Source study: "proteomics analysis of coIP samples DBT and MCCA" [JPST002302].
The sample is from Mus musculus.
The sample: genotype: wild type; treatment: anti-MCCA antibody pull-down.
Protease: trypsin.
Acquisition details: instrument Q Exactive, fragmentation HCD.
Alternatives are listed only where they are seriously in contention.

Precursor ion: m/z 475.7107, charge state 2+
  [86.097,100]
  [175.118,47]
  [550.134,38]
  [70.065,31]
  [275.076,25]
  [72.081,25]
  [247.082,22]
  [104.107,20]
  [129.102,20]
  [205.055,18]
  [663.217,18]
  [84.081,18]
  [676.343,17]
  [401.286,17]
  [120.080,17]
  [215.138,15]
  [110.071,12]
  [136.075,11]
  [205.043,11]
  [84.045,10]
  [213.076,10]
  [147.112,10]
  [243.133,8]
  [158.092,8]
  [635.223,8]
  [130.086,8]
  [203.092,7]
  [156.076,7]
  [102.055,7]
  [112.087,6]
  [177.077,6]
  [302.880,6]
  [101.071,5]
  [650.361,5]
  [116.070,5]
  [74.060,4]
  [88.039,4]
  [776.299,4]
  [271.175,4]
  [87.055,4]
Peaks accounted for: 86.097 = Imm-L/I, 88.039 = Imm-D, 110.071 = Imm-H, 112.087 = Imm-R-NH3, 158.092 = y1-NH3, 175.118 = y1, 247.082 = a2, 271.175 = y2-NH3, 275.076 = b2, 401.286 = y3, 550.134 = b4, 635.223 = a5, 663.217 = b5, 676.343 = y5, 776.299 = b6
Peptide candidates:
1. HDC(+57.02)DLLR + a sodium ion in place of a proton (+21.982 Da) (site open) (90%)